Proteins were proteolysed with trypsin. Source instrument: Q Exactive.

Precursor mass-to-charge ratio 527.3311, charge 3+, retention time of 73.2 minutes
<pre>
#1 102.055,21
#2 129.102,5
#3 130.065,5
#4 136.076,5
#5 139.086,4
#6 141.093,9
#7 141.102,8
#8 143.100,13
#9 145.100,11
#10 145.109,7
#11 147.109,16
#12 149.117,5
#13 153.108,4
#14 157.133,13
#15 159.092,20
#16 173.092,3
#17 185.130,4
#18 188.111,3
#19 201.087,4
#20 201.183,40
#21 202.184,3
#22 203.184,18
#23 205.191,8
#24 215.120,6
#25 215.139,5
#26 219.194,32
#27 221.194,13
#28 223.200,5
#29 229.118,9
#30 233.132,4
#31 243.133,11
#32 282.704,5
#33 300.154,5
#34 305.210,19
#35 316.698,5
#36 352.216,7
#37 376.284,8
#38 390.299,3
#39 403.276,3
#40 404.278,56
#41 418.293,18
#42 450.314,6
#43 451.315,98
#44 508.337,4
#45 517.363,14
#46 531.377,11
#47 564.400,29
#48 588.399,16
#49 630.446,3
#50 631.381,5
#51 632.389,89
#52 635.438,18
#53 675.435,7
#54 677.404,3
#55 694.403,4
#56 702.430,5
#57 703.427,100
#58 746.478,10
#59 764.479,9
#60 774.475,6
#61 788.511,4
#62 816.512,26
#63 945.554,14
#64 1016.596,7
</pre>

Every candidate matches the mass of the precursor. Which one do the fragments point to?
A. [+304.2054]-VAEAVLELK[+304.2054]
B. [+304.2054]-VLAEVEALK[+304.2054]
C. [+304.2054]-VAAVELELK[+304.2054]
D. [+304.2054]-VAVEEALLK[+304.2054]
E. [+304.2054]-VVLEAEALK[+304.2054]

Candidate B. b and y ion matches: 6 for A, 11 for B, 6 for C, 6 for D and 9 for E.

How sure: 0.99
Fragment assignments: 451.315 is y1 | 564.400 is y2 | 282.704 is y2²⁺ | 635.438 is y3 | 764.479 is y4 | 404.278 is b1 | 517.363 is b2 | 588.399 is b3 | 816.512 is b5 | 945.554 is b6 | 1016.596 is b7 | 376.284 is a1 | 788.511 is a5 | 300.154 is internal AEV | 102.055 is E immonium | 305.210 is whole tag